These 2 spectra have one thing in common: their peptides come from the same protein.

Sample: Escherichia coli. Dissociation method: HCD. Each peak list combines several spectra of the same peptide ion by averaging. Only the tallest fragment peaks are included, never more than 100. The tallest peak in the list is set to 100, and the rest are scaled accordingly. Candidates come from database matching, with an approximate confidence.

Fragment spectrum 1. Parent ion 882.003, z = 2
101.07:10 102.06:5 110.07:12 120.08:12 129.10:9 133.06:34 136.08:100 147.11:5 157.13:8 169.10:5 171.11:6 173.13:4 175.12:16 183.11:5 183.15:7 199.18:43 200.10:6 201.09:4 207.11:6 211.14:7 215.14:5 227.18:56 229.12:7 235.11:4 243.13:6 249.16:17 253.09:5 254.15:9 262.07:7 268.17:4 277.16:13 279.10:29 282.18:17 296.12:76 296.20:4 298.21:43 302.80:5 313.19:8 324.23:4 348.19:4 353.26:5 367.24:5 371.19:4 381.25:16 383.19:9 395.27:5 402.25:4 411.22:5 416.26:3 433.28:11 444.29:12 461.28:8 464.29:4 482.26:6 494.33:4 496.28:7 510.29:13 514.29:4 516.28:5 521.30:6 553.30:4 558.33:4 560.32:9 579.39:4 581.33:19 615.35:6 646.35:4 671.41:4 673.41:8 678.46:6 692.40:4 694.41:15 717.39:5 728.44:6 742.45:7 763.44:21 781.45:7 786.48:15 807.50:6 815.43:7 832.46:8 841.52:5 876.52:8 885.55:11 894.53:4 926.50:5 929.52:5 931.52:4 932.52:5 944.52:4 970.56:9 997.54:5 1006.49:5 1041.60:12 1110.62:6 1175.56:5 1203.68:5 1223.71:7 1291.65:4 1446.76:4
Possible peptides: {"LIAYPIAVEALSLIYN": 0.99}
Marked peaks:
136.08 immonium Y
296.12 y2
227.18 b2
199.18 a2
298.21 b3
133.06 y1
279.10 y2-NH3
581.33 PIAVEA internal
249.16 IY-CO internal
282.18 PIA internal
381.25 PIAV internal
277.16 IY internal
510.29 PIAVE internal
1041.60 b10
433.28 a4
970.56 b9
461.28 b4
1223.71 b12-H2O
183.15 PI-CO internal
742.45 b7
211.14 PI internal
229.12 VE internal
171.11 AV internal
207.11 AY-CO internal
841.52 b8
102.06 immonium E
558.33 b5
348.19 IAY internal
371.19 AVEA internal
235.11 AY internal
671.41 b6
201.09 EA internal

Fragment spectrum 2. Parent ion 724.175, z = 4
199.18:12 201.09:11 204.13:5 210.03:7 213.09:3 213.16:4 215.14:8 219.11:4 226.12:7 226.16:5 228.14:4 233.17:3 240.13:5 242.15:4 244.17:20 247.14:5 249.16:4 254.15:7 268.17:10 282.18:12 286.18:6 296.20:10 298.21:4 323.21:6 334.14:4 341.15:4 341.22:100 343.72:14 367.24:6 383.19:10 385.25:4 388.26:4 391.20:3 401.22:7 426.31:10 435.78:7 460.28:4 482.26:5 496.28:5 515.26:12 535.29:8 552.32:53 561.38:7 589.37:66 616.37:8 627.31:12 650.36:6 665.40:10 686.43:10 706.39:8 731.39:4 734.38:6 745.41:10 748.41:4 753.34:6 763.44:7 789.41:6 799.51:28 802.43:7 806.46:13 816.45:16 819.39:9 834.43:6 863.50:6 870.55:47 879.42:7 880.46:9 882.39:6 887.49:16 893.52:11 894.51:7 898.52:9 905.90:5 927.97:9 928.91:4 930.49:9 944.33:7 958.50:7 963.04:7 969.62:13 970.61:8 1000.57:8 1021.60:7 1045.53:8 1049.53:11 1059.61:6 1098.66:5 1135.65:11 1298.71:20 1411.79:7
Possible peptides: {"KLIAYPIAVEALSLIYNKDLLPNPPK": 0.99}
Marked peaks:
341.22 y3
589.37 b5
552.32 y5
870.55 b8
799.51 b7
1298.71 y11
244.17 y2
343.72 b6^2+
969.62 b9
806.46 y14^2+
282.18 PIA internal
893.52 y8
201.09 EA internal
1135.65 y10
426.31 b4
665.40 y6
686.43 b6
898.52 y16^2+
970.61 b9 M+1
535.29 y5-NH3
706.39 y12^2+
894.51 y8 M+1
435.78 b8^2+
963.04 y17^2+
561.38 a5
1021.60 y9
1411.79 y12
323.21 y3-H2O
1098.66 b10
226.16 y2-H2O
228.14 y4^2+
298.21 LIA internal
385.25 ALSL internal
391.20 IYN internal

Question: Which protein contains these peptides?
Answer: Maltose/maltodextrin-binding periplasmic protein (malE, P0AEX9).

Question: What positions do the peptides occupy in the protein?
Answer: KLIAYPIAVEALSLIYNKDLLPNPPK (128-153), LIAYPIAVEALSLIYN (129-144).

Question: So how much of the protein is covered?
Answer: Coverage: 26 of 396 residues, 7%.